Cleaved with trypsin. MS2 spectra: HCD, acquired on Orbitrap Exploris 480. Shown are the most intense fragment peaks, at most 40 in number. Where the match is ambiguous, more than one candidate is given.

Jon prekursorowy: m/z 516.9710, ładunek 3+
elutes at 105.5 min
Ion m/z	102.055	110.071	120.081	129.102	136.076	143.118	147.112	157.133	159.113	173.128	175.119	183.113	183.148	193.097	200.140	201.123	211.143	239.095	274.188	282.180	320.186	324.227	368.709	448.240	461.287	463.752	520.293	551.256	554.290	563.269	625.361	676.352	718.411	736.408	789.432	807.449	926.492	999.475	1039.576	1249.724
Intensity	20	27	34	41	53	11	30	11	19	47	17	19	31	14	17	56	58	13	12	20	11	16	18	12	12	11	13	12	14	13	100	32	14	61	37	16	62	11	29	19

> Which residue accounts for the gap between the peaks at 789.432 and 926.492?
Subtraction gives 137.060, which matches the residue mass of histidine (H) (137.059).

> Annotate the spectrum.
  147.112 y1 +K
  448.240 y4 +ETA
  563.269 y5 +D
  676.352 y6 +I
  789.432 y7 +I
  926.492 y8 +H
  463.752 y8++
  1039.576 y9 +I
  520.293 y9++
  1249.724 y11 +PL
  625.361 y11++
  718.411 y13++ +SV
  201.123 b2 +IS
  129.102 y1-H2O
  200.140 y2-H2O
  183.113 b2-H2O
  282.180 b3-H2O
  173.128 a2
  183.148 PL-CO internal
  211.143 PL internal
  324.227 PLI internal
  461.287 PLIH internal
  102.055 Imm-E
  110.071 Imm-H

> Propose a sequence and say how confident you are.
ISVPLIHIIDETAK (secure, 99%)

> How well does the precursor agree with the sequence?
The theoretical value, m/z 516.9714, yields a relative error of -0.7 ppm.

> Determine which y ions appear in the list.
y1, y4, y5, y6, y7, y8, y9, y11 and y13.

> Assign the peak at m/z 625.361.
That peak, m/z 625.361, is y11++: the last 11 residues (PLIHIIDETAK), charge 2+.